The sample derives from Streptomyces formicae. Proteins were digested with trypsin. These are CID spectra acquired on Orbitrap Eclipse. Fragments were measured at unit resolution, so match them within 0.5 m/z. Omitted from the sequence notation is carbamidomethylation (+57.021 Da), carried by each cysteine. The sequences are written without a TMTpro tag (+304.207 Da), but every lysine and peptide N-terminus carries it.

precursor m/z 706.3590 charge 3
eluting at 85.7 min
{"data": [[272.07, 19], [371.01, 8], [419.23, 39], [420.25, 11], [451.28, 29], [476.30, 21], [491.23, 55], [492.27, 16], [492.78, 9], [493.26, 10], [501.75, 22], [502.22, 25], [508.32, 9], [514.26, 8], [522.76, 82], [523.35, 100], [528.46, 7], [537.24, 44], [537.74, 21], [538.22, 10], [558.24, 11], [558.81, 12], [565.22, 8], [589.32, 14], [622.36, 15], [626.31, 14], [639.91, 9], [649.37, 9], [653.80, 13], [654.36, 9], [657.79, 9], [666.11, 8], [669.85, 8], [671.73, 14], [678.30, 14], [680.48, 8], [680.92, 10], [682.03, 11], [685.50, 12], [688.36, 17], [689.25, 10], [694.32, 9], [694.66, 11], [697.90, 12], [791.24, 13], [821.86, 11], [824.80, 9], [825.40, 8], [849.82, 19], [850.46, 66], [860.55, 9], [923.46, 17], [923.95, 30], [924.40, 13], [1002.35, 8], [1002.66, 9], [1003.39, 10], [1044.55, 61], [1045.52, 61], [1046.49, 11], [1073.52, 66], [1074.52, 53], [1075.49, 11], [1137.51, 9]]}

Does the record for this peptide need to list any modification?
No, nothing to report.

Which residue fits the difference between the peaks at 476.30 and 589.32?
Subtraction gives 113.02, which matches the residue mass of leucine or isoleucine (L/I) (113.08).

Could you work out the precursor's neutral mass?
Subtract 1.00728 from the m/z and multiply the result by 3: 2116.055 Da.

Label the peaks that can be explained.
y2 272.07 | y3 419.23 | y4 476.30 | y5 589.32 | y8 860.55 | y10 1044.55 | y10++ 522.76 | y11++ 558.24 | b1 491.23 | b7 1073.52 | b7++ 537.24 | b10++ 657.79 | b13++ 821.86 | b14++ 849.82 | b15++ 923.95 | y3 isotope 420.25 | b1 isotope 492.27 | b7 isotope 1074.52

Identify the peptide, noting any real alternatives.
WPDPSDAPSGVDLGFPR, probability 99%